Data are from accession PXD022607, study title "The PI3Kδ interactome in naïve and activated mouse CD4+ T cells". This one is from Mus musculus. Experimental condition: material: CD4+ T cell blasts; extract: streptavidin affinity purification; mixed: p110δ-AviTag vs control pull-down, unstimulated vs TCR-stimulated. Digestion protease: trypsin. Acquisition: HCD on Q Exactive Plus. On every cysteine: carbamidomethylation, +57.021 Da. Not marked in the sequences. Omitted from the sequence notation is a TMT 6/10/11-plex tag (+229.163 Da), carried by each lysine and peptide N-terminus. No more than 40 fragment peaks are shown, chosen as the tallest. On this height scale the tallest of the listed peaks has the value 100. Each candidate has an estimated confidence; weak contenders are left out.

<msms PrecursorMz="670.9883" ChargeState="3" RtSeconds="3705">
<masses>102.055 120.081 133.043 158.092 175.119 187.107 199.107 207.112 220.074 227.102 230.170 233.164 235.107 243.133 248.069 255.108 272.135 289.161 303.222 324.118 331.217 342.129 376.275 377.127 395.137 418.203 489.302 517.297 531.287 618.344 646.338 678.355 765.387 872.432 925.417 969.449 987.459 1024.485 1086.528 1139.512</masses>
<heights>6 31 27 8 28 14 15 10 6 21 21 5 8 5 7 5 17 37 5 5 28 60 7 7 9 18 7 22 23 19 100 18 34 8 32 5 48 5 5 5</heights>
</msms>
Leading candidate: TWEPEDVCSFLENR [probable, 90%]
Modified residues: only the fixed ones | Calculated monoisotopic mass: 2009.9356 Da | Precursor error: +3.7 ppm | Explained intensity: 96% | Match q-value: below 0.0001 | Observed mass: 2009.943 Da | Order taken from the database: P4-E5
Peaks accounted for: 102.06 [immonium E]; 120.08 [immonium F]; 133.04 [immonium C(cam)]; 158.09 [y1-NH3]; 175.12 [y1]; 199.11 [int. EP-CO]; 207.11 [int. SF-CO]; 220.07 [int. CS-CO]; 227.10 [int. EP]; 230.17 [intact tag]; 235.11 [int. SF]; 243.13 [int. LE]; 248.07 [int. CS]; 272.14 [y2-NH3]; 289.16 [y2]; 303.22 [a1]; 324.12 [int. PED-H2O]; 331.22 [b1]; 342.13 [int. PED]; 377.13 [int. CSF-H2O]; 395.14 [int. CSF]; 418.20 [y3]; 489.30 [a2]; 517.30 [b2]; 531.29 [y4]; 618.34 [a3]; 646.34 [b3]; 678.36 [y5]; 765.39 [y6]; 872.43 [b5]; 925.42 [y7]; 969.45 [b6-H2O]; 987.46 [b6]; 1024.49 [y8]; 1086.53 [b7]; 1139.51 [y9]